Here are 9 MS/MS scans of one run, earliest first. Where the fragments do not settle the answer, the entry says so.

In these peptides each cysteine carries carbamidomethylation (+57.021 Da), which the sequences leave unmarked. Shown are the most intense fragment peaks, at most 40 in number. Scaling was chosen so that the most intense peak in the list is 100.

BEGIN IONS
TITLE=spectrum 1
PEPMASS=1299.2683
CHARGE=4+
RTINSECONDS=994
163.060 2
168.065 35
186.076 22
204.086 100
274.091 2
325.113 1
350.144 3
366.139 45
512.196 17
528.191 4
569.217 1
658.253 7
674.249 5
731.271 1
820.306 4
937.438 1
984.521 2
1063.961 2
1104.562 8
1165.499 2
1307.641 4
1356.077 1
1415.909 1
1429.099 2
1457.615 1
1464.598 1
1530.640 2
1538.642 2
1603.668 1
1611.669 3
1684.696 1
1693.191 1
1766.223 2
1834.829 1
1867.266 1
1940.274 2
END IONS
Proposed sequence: unassigned
Precursor neutral mass: 5193.044 Da

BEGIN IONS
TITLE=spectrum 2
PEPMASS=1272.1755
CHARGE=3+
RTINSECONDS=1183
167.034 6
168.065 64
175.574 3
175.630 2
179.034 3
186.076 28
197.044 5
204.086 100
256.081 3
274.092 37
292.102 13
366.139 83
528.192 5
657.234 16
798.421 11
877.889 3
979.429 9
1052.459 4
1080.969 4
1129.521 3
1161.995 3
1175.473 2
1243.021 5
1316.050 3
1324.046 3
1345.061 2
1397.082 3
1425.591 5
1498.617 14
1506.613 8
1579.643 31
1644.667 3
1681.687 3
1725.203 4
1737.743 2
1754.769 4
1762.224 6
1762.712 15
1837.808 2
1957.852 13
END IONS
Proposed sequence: no peptide assigned
Precursor neutral mass: 3813.505 Da

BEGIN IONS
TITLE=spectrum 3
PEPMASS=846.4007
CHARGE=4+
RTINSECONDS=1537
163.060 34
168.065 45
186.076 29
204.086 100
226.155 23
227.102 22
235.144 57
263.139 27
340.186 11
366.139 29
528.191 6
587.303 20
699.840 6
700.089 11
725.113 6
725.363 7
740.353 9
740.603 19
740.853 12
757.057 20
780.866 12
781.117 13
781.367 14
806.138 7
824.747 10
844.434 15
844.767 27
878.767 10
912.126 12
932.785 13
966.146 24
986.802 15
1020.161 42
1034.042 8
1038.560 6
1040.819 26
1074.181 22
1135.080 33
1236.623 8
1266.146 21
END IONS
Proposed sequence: no peptide assigned
Precursor neutral mass: 3381.574 Da

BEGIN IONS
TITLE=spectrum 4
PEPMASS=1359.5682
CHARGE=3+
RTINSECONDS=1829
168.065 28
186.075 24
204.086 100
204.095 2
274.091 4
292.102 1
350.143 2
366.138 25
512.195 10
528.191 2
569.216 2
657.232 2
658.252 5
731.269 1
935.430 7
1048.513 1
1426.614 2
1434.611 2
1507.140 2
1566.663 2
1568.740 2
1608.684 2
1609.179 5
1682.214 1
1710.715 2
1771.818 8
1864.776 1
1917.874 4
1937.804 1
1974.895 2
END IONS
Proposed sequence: unassigned
Precursor neutral mass: 4075.683 Da

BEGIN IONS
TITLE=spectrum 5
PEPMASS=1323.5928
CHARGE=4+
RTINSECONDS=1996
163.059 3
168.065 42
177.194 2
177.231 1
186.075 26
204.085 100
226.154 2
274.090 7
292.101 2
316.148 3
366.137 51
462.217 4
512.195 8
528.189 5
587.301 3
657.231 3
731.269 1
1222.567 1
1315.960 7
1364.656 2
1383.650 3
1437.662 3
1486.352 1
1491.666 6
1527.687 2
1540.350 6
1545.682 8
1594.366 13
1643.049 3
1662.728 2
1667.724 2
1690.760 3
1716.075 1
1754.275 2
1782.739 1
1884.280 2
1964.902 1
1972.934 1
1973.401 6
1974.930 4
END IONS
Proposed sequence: unknown
Precursor neutral mass: 5290.342 Da

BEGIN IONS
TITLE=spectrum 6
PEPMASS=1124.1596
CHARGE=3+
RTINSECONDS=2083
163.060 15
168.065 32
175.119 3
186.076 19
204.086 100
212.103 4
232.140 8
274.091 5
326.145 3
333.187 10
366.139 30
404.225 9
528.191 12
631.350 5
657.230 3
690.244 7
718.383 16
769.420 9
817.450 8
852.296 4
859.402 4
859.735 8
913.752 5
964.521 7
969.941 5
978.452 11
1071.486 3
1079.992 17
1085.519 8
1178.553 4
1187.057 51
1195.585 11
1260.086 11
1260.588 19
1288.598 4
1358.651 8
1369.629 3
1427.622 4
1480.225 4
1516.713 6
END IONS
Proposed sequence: ITPNNNGTYACFVSNLATGR carrying about 1200 Da of N-glycan of unsettled composition (confidence 0.90)
Precursor neutral mass: 3369.457 Da
Interpreted peaks: 168.065 HexNAc-2H2O, 175.119 y1, 186.076 HexNAc-H2O, 204.086 HexNAc, 212.103 int(PN), 232.140 y2, 326.145 int(PNN), 333.187 y3, 366.139 HexHexNAc, 404.225 y4, 528.191 Hex2HexNAc, 631.350 y6, 718.383 y7, 817.450 y8, 859.402 Y2³⁺, 859.735 Y2³⁺+i, 964.521 y9, 969.941 y18-NH3²⁺, 978.452 y18²⁺, 1085.519 Y0²⁺, 1178.553 y11-NH3, 1187.057 Y1²⁺, 1195.585 y11, 1260.086 Y1+Fuc²⁺, 1260.588 Y1+Fuc²⁺+i, 1288.598 Y2²⁺, 1358.651 y12, 1369.629 Y3²⁺, 1516.713 y14

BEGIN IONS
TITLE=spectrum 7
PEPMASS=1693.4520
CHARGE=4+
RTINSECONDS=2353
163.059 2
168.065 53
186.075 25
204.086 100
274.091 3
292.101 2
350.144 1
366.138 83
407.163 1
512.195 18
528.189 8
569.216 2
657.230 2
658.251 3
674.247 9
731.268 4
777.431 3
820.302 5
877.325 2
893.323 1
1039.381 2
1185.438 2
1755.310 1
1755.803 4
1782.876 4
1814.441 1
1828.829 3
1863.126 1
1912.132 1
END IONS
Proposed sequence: no reliable match
Precursor neutral mass: 6769.779 Da

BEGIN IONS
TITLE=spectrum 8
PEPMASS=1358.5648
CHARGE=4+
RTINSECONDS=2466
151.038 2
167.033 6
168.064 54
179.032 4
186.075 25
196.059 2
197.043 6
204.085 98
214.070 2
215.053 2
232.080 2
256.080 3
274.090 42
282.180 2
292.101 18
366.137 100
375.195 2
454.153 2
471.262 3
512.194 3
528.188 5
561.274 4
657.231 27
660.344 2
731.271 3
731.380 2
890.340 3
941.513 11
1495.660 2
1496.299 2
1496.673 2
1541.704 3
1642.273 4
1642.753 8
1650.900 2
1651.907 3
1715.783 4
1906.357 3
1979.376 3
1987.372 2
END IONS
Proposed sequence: no peptide assigned
Precursor neutral mass: 5430.230 Da

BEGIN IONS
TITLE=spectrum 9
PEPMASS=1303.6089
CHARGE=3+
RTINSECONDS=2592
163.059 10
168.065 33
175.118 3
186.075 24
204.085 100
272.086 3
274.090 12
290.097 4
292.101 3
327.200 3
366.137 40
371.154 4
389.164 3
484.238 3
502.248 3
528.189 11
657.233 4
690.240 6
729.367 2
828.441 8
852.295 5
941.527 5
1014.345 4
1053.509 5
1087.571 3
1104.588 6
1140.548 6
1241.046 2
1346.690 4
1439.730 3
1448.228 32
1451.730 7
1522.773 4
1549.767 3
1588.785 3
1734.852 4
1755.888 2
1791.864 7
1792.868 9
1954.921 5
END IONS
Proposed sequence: SDSVILNVLYGPDAPTISPLNTSYR carrying about 1216 Da of N-glycan of unsettled composition (confidence 0.90)
Precursor neutral mass: 3907.805 Da
Interpreted peaks: 168.065 HexNAc-2H2O, 175.118 y1, 186.075 HexNAc-H2O, 204.085 HexNAc, 272.086 b3-H2O, 290.097 b3, 327.200 int(LNV), 366.137 HexHexNAc, 371.154 b4-H2O, 389.164 b4, 484.238 b5-H2O, 502.248 b5, 528.189 Hex2HexNAc, 729.367 b7, 828.441 b8, 941.527 b9, 1104.588 b10, 1346.690 Y0²⁺, 1448.228 Y1²⁺, 1549.767 Y2²⁺, 1588.785 y15

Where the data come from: Digestion of the proteins employed trypsin. Note that fragmentation was by HCD.